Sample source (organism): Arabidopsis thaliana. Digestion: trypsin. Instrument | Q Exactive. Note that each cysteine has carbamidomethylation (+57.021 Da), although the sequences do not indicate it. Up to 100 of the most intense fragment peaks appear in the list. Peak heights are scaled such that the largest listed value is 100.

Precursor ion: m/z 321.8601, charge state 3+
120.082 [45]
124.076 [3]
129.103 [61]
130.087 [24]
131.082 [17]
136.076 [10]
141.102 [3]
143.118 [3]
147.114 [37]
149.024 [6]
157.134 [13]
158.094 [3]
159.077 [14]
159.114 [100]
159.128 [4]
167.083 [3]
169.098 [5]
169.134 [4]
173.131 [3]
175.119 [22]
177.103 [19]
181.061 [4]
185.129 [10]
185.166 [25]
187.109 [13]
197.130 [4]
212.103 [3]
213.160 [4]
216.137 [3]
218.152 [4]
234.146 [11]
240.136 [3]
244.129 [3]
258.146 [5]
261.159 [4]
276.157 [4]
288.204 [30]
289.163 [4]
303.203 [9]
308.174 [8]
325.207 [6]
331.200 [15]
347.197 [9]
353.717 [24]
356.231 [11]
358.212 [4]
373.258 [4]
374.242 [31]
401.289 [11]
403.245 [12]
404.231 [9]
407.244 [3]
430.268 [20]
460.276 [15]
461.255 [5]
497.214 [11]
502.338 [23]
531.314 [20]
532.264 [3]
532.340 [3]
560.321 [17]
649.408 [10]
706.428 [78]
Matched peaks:
ion	m/z
imm F	120.082
y1-18	129.103
y1-17	130.087
a2	131.082
y1	147.114
b2	159.077
b3-18	240.136
internal SVG	244.129
b3	258.146
y3	303.203
y6(2+)	325.207
y7(2+)	353.717
y4-18	356.231
y4	374.242
internal GFKA	404.231
y5	502.338
y6	649.408
y7	706.428
Proposed peptide: ASVGFKAGVK (99%)
PTMs: none
Theoretical neutral mass: 962.5549 Da
Precursor mass error: +3.7 ppm
Bonds covered: 7 of 9
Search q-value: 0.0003